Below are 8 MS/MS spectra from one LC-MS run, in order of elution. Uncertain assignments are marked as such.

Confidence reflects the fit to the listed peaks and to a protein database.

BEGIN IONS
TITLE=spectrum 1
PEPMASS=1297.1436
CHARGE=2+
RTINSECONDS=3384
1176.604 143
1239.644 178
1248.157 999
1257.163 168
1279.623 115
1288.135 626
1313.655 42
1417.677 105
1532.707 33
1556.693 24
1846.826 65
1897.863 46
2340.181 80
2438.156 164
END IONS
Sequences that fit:
#1 [TMTpro]-SLLEGQEDHY[Phospho]NNLSASK[TMTpro] (90%)
Elemental formula: C96[13C]14H176N25[15N]4O40P | Explained intensity: 75% | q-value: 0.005 | Organism: Homo sapiens | Order not fixed by the main ion series: S1-E4, G5-E7, N11-L13, S14-K17
Assigned peaks:
- y9, 1417.677
- y10, 1532.707
- y13, 1846.826
- b8, 1176.604
- b9, 1313.655
- b10, 1556.693
- b13, 1897.863
- parent-H3PO4^2, 1248.157
- parent-H2O^2, 1288.135

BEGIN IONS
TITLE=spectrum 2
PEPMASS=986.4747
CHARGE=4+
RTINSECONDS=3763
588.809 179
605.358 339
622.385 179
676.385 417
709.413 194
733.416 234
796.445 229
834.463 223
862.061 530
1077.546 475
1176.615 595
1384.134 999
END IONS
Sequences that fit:
#1 [TMTpro]-NVSAGTQDVPSPPSDY[Phospho]VERVDSPMAYSSNGK[TMTpro] (25%)
#2 [TMTpro]-NVSAGTQDVPSPPSDYVERVDS[Phospho]PMAYSSNGK[TMTpro] (20%)
#3 [TMTpro]-NVSAGTQDVPS[Phospho]PPSDYVERVDSPMAYSSNGK[TMTpro] (15%)
#4 [TMTpro]-NVSAGTQDVPSPPSDYVERVDSPMAY[Phospho]SSNGK[TMTpro] (15%)
Assigned peaks for the leading candidate:
- y3, 622.385
- y4, 709.413
- y5, 796.445
- y22^2, 1384.134
- b3, 605.358
- b5, 733.416
- b6, 834.463
- b8, 1077.546
- b9, 1176.615

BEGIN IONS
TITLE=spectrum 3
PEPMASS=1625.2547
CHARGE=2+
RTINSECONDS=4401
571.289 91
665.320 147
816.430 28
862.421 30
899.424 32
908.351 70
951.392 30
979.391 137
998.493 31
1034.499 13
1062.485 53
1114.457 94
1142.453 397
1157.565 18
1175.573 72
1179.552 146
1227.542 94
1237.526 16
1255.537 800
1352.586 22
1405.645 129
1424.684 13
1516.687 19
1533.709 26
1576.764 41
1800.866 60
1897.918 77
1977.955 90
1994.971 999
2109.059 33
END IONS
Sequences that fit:
#1 [TMTpro]-GGMDY[Phospho]AYIPPPGLQPEPGYGYAPNQGR (90%)
Elemental formula: C138[13C]7H211N34[15N]2O45PS | Explained intensity: 91% | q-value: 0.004 | Organism: Homo sapiens | Order not fixed by the main ion series: G1-D4, P11-L13, P15-E16, P17-Y19, G20-A22, P23-R27
Assigned peaks:
- y5, 571.289
- y8, 862.421
- y11, 1179.552
- y13, 1405.645
- y14, 1533.709
- y17, 1800.866
- y18, 1897.918
- y19, 1994.971
- b4, 665.320
- b5, 908.351
- b6, 979.391
- b7, 1142.453
- b8, 1255.537
- b9, 1352.586
- y14-NH3, 1516.687
- y19-NH3, 1977.955
- b8-H2O, 1237.526
- a6, 951.392
- a7, 1114.457
- a8, 1227.542

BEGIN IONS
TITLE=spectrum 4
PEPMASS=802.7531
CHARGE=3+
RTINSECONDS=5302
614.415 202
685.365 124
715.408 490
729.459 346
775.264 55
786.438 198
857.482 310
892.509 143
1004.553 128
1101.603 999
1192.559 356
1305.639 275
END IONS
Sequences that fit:
#1 [TMTpro]-LPVDYY[Phospho]GIPFAAPTALASR (80%)
#2 [TMTpro]-LPVDY[Phospho]YGIPFAAPTALASR (15%)
Organism: Homo sapiens
Assigned peaks for the leading candidate:
- y7, 715.408
- y8, 786.438
- y9, 857.482
- y10, 1004.553
- y11, 1101.603
- b3, 614.415
- b5, 892.509
- b7, 1192.559
- b8, 1305.639
- internal-PVDYY[Phospho]G, 775.264

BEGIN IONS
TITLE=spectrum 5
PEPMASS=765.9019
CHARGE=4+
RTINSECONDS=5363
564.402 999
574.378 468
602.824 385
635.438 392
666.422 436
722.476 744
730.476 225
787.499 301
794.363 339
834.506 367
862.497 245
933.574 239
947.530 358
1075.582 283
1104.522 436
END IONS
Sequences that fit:
#1 [TMTpro]-IGVVGGC[Carbamidomethyl]QEYTGAPY[Phospho]FAAISALK[TMTpro] (50%)
#2 [TMTpro]-IGVVGGC[Carbamidomethyl]QEY[Phospho]TGAPYFAAISALK[TMTpro] (35%)
Organism: Homo sapiens
Assigned peaks for the leading candidate:
- y2, 564.402
- y3, 635.438
- y4, 722.476
- b5, 730.476
- b6, 787.499
- b7, 947.530
- b8, 1075.582

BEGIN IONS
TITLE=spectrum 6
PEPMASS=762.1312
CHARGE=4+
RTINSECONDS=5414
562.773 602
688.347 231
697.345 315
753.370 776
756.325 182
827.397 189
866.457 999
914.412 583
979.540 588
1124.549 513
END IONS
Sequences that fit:
#1 [TMTpro]-EFGDLLVDNMDVPATPLSAY[Phospho]QIPR (90%)
Elemental formula: C127[13C]7H211N30[15N]2O44PS | Explained intensity: 93% | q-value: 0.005 | Organism: Homo sapiens | Order not fixed by the main ion series: E1-D4, V7-V12, P13-T15, P16-L17, S18-R24
Assigned peaks:
- y7, 914.412
- y9, 1124.549
- y9^2, 562.773
- y12^2, 697.345
- b4, 753.370
- b5, 866.457
- b6, 979.540
- y12-H2O^2, 688.347

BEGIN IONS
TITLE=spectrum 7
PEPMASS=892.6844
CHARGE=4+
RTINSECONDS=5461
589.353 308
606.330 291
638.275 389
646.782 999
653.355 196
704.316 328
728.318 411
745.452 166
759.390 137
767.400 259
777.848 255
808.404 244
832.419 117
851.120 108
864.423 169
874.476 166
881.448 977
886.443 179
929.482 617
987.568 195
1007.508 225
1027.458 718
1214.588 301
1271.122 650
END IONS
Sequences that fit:
#1 [TMTpro]-NSFNNPAY[Phospho]YVLEGVPHQLLPPEPPS[Phospho]PAR (75%)
#2 [TMTpro]-NSFNNPAYY[Phospho]VLEGVPHQLLPPEPPS[Phospho]PAR (15%)
Organism: Homo sapiens
Assigned peaks for the leading candidate:
- y6, 704.316
- y9, 1027.458
- y14^2, 808.404
- y16^2, 886.443
- y18^2, 1007.508
- y20^3, 759.390
- b3, 653.355
- b4, 767.400
- b5, 881.448
- b18^2, 1214.588
- b19^2, 1271.122
- y6-H3PO4, 606.330
- y8-H3PO4, 832.419
- y9-H3PO4, 929.482
- b5-NH3, 864.423

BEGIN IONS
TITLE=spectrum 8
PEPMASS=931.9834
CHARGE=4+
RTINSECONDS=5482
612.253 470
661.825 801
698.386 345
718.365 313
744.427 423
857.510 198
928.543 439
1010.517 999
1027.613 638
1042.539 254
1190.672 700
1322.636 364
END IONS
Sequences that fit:
#1 [TMTpro]-NVPEIAVYPAFEAPPQYVLPTY[Phospho]EMAVK[TMTpro] (90%)
Elemental formula: C160[13C]14H265N32[15N]4O49PS | Explained intensity: 88% | Organism: Homo sapiens | Order not fixed by the main ion series: N1-E4, P9-A13, P14-V18, P20-K27
Assigned peaks:
- y8, 1322.636
- y8^2, 661.825
- y9^2, 718.365
- y14^2, 1010.517
- b4, 744.427
- b5, 857.510
- b6, 928.543
- b7, 1027.613
- b8, 1190.672
- internal-PPQYVL, 698.386

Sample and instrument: organism=Homo sapiens. Phosphoproteomics study of how lung adenocarcinoma cells with ROS1 fusions adapt their signalling shortly after ALK/ROS1 kinase inhibition, focusing on Mig6 and EGFR feedback. Patient-derived ROS1 fusion cells (Cuto28) were treated with DMSO, afatinib, crizotinib or entrectinib, alone or combined with afatinib, in triplicate. The samples were TMT-multiplexed with a pooled boosting channel and profiled for tyrosine and global phosphorylation. Protein digestion was performed with trypsin. The experiment used Q Exactive as its mass spectrometer.